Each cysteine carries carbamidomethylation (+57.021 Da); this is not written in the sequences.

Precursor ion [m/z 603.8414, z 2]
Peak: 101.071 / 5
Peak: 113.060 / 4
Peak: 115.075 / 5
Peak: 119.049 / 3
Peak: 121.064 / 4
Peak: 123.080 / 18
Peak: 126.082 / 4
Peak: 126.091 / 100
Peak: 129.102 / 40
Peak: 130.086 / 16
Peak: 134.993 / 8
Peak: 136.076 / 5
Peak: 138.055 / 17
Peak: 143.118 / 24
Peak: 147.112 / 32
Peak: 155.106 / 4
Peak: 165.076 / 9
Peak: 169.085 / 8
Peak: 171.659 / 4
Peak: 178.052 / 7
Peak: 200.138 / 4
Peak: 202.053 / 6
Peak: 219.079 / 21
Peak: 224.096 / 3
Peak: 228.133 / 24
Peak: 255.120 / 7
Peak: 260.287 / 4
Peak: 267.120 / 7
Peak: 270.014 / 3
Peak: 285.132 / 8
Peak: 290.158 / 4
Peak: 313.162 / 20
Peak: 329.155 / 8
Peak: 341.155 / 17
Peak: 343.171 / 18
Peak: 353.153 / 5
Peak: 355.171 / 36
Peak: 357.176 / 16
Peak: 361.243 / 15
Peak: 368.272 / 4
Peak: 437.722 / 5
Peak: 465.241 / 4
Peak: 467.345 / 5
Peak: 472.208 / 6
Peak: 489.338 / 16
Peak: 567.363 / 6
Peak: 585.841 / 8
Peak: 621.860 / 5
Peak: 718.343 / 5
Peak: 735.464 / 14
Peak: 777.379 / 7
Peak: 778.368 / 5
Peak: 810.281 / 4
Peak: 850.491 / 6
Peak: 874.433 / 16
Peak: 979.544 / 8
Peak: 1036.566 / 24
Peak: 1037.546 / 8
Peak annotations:
- 129.102: y1-H2O
- 130.086: y1-NH3
- 143.118: a1
- 147.112: y1
- 200.138: a2
- 228.133: b2
- 357.176: b3
- 361.243: y3
- 465.241: b8-H2O++
- 472.208: b4
- 489.338: y4
- 718.343: b6
- 735.464: y6
- 850.491: y7
- 979.544: y8
- 1036.566: y9
Best match: (ac)-KGEDFVKTLK
Conf.: 0.95
Other possibilities: K(ac)GEDFVKTLK [0.05]
The peaks do not settle the modification site.
Mods: acetylation on the N-terminus
Calculated monoisotopic mass: 1205.6656 Da
Precursor mass error: +2.2 ppm
Share of listed intensity explained: 36%
Source protein: Malate dehydrogenase, mitochondrial (MDH2, P40926)
Protein positions: 329-338
Protein's organism: Homo sapiens
Precursor neutral mass: 1205.668 Da

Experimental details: Sample organism: Homo sapiens. Conditions of this sample: material: ejaculated spermatozoa. Enzyme: trypsin. Spectra were acquired by HCD fragmentation.